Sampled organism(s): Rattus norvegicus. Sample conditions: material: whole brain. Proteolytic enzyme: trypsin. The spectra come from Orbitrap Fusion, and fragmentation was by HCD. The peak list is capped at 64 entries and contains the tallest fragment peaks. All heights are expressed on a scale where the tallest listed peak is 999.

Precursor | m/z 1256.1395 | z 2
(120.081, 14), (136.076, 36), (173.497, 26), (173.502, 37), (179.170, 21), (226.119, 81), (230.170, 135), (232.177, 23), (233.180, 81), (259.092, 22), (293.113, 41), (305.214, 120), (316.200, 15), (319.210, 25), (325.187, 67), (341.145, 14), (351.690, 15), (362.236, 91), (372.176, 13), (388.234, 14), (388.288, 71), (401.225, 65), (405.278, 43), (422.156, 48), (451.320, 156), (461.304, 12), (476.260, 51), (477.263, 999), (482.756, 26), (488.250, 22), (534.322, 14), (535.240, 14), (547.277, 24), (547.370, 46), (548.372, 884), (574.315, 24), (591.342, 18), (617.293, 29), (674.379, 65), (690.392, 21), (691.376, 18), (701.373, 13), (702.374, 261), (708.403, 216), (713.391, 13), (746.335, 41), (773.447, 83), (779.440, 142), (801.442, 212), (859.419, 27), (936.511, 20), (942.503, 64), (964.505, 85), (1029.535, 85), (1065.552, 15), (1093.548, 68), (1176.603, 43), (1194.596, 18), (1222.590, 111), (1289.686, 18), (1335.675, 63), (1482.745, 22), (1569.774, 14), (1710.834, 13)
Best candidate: [TMTpro]-GDPQVYEELFSYAC[Carbamidomethyl]PK[TMTpro] [99%]
Elemental formula: C102[13C]14H173N21[15N]4O34S
Calculated mass: 2510.2649 Da
Mass error: -0.2 ppm
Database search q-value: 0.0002
Residues whose order the peaks leave open: none
Fragment annotation: 120.081 (imm(F)); 136.076 (imm(Y)); 226.119 (internal PQ); 259.092 (internal EE); 293.113 (internal YE); 305.214 (intact tag); 325.187 (internal PQV); 341.145 (internal DPQ); 362.236 (b1); 372.176 (internal EEL); 422.156 (internal YEE); 451.320 (y1); 477.263 (b2); 488.250 (internal PQVY); 535.240 (internal YEEL); 548.372 (y2); 574.315 (b3); 617.293 (internal PQVYE); 674.379 (a4); 690.392 (y3-18); 691.376 (y3-17); 702.374 (b4); 708.403 (y3); 746.335 (internal PQVYEE); 773.447 (a5); 779.440 (y4); 801.442 (b5); 936.511 (a6); 942.503 (y5); 964.505 (b6); 1029.535 (y6); 1065.552 (a7); 1093.548 (b7); 1176.603 (y7); 1194.596 (a8); 1222.590 (b8); 1289.686 (y8); 1335.675 (b9); 1482.745 (b10); 1569.774 (b11); 1710.834 (y11)